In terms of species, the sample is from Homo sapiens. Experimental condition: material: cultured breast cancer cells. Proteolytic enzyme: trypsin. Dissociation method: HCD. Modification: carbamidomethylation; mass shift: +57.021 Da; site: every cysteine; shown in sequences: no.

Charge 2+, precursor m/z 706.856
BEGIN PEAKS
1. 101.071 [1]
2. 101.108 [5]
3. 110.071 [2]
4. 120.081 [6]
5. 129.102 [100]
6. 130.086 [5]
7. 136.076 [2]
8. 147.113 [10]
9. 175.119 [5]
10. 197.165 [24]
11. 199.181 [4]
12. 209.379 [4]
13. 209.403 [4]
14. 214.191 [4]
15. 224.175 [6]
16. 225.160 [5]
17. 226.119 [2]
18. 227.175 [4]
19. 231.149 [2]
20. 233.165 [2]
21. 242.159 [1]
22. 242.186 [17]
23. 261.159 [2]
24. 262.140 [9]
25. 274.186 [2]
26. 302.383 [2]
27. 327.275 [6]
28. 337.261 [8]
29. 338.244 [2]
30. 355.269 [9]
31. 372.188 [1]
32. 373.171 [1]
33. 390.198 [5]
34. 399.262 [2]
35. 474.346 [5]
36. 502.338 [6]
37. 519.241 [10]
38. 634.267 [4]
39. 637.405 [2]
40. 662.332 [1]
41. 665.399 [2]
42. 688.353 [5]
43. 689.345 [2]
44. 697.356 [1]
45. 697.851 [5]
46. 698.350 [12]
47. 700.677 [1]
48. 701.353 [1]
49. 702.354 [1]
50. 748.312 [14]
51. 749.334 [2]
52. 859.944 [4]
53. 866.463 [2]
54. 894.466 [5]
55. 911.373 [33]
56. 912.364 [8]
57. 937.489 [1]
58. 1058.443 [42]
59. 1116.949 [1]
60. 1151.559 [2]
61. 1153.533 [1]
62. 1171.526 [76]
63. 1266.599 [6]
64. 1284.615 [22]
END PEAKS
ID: KILFYNDEQDK
Est. probability: 0.99
Close rivals: none
Mods: none
Calculated mass: 1411.6983 Da
Cleavages seen: 10 of 10
From protein: Rho-associated protein kinase 1 (ROCK1, Q13464)
Position in protein: 1149-1159
Organism: Homo sapiens
What each peak is: 147.113 y1, 262.140 y2, 390.198 y3, 519.241 y4, 634.267 y5, 748.312 y6, 911.373 y7, 1058.443 y8, 1171.526 y9, 1284.615 y10, 242.186 b2, 355.269 b3, 502.338 b4, 665.399 b5, 894.466 b7, 1151.559 b9, 1266.599 b10, 129.102 y1-H2O, 130.086 y1-NH3, 372.188 y3-H2O, 373.171 y3-NH3, 224.175 b2-H2O, 225.160 b2-NH3, 337.261 b3-H2O, 338.244 b3-NH3, 101.108 a1, 214.191 a2, 327.275 a3, 474.346 a4, 637.405 a5, 697.851 prec-H2O++, 698.350 prec-NH3++, 199.181 int IL-CO, 227.175 int IL, 233.165 int LF-CO, 261.159 int LF, 101.071 Q immonium, 120.081 F immonium, 136.076 Y immonium